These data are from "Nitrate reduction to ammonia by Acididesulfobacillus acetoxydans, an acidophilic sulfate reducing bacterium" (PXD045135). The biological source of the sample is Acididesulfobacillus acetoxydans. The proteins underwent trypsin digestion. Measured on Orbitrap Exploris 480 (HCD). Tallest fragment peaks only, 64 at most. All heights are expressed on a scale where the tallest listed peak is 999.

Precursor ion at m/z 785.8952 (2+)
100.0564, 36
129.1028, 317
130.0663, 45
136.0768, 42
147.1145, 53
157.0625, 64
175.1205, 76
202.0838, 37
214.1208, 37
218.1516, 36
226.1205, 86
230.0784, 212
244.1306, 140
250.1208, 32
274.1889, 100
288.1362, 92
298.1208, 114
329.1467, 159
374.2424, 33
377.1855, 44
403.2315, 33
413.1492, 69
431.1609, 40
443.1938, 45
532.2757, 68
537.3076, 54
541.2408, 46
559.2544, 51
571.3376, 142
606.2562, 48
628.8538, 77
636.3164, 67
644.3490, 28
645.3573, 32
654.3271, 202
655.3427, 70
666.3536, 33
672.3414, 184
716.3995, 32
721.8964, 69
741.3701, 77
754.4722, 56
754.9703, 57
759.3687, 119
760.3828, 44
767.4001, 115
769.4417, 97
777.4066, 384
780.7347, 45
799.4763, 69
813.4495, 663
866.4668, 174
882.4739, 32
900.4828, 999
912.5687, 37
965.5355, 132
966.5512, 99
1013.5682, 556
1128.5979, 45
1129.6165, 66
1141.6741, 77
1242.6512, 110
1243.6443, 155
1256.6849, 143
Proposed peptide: NDVNYVVTEYGVAK, probability 0.99
Modifications: none
Chemical formula: C70H107N17O24
Calculated monoisotopic mass: 1569.7675 Da
Backbone bonds with an ion: 11 of 13
Precursor neutral mass: 1569.776 Da
Order not fixed by the main ion series: N1-D2, G11-V12
Annotation: 129.10 [y1-H2O] | 136.08 [imm. Y] | 147.11 [y1] | 202.08 [a2] | 218.15 [y2] | 230.08 [b2] | 329.15 [b3] | 374.24 [y4] | 443.19 [b4] | 537.31 [y5] | 606.26 [b5] | 666.35 [y6] | 767.40 [y7] | 866.47 [y8] | 965.54 [y9] | 1128.60 [y10] | 1242.65 [y11] | 1243.64 [y11 iso1]
Looks chimeric with: EWDKLSPAIEEVR [z=2] - 175.12 [y1] | 274.19 [y2] | 403.23 [y3] | 431.16 [b3] | 532.28 [y4] | 559.25 [b4] | 645.36 [y5] | 672.34 [b5] | 716.40 [y6] | 759.37 [b6] | 813.45 [y7] | 900.48 [y8] | 1013.57 [y9]